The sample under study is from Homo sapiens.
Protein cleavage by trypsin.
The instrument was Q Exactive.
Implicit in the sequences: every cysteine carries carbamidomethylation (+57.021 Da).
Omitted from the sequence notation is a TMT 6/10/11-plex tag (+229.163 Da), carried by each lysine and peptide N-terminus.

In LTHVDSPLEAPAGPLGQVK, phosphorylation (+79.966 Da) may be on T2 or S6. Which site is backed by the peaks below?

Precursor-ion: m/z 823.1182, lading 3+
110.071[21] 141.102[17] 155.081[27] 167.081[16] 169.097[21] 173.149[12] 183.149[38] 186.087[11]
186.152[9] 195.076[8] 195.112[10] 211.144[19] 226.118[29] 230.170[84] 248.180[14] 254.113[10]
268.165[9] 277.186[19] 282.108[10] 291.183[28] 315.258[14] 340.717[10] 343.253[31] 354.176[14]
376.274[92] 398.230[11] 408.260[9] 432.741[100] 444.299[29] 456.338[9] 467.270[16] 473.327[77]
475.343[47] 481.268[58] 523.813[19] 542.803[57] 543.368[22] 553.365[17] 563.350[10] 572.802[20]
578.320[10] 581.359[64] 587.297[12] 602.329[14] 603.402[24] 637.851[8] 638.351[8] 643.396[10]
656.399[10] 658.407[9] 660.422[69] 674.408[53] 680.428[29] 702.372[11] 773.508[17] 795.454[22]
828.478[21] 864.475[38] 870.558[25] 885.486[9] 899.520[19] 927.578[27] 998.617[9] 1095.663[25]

Answer: S6 (LTHVDS(+79.97)PLEAPAGPLGQVK). Agreement with b2 at 444.299, b3 at 581.359 and b4 at 680.428 is found for S6 but not for T2.

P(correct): 99%
Peak annotations: {"110.071": "Imm-H", "141.102": "internal-AP-CO", "155.081": "internal-GP", "169.097": "internal-AP", "183.149": "internal-PL-CO", "186.087": "internal-GQ", "211.144": "internal-PL", "226.118": "internal-PAG", "230.170": "intact tag", "268.165": "internal-GPL", "291.183": "b3++", "315.258": "a1", "340.717": "b4++", "343.253": "b1", "376.274": "y1", "398.230": "b5++", "432.741": "b6-H3PO4++", "444.299": "b2", "475.343": "y2", "481.268": "b7-H3PO4++", "553.365": "a3", "563.350": "b3-H2O", "581.359": "b3", "602.329": "b9-H3PO4++", "603.402": "y3", "637.851": "b10-H3PO4++", "638.351": "b10-H3PO4++ M+1", "643.396": "y4-NH3", "660.422": "y4", "680.428": "b4", "773.508": "y5", "795.454": "b5", "864.475": "b6-H3PO4", "870.558": "y6", "927.578": "y7", "998.617": "y8", "1095.663": "y9"}